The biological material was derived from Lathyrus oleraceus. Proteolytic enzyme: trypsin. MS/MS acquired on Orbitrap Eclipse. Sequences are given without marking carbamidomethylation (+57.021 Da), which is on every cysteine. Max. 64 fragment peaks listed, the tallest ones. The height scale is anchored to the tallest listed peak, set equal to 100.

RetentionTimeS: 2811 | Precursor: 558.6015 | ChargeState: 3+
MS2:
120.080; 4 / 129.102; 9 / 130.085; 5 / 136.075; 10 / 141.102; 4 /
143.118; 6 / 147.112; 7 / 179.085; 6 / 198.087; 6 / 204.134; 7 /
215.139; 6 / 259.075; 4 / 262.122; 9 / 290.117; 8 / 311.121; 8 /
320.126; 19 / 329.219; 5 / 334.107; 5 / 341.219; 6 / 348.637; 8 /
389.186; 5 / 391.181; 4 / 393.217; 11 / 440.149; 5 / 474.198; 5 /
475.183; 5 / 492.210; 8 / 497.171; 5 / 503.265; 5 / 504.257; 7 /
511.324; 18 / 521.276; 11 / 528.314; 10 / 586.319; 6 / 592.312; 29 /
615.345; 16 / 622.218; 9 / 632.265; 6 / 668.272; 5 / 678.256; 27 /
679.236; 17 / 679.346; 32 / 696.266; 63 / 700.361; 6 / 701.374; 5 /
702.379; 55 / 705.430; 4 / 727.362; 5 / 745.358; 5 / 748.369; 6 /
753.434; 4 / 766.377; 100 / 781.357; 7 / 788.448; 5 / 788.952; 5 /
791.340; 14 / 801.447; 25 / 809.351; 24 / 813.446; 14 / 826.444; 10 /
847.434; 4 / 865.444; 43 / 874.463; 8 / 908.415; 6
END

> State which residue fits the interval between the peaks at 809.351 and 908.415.
A residue mass of 99.068, that of valine (V), matches the observed gap of 99.064.

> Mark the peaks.
y1 +K 147.112; y3 +M[+15.9949]V 393.217; y4 +Q 521.276; y5 +A 592.312; y6 +S 679.346; y7 +S 766.377; y8 +V 865.444; b4 492.210; b6 +M[+15.9949]G 696.266; b7 +L 809.351; b8 +V 908.415; y1-18 129.102; y1-17 130.085; y3-64 329.219; y4-18 503.265; y5-64 528.314; y6-64 615.345; y7-64 702.379; y7-18 748.369; y8-64 801.447; y8-18 847.434; b4-18 474.198; b4-17 475.183; b5-17 622.218; b6-64 632.265; b6-18 678.256; b6-17 679.236; b7-18 791.340; a6 668.272; a7 781.357; internal-EM[+15.9949]G 334.107; internal-YEM[+15.9949] 440.149; internal-YEM[+15.9949]G 497.171; Imm-Y 136.075

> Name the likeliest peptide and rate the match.
QAYEM[+15.9949]GLVSSAQM[+15.9949]VK
Reliability: 99%

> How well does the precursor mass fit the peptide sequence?
Theory gives m/z 558.6006; the error is then +1.6 ppm.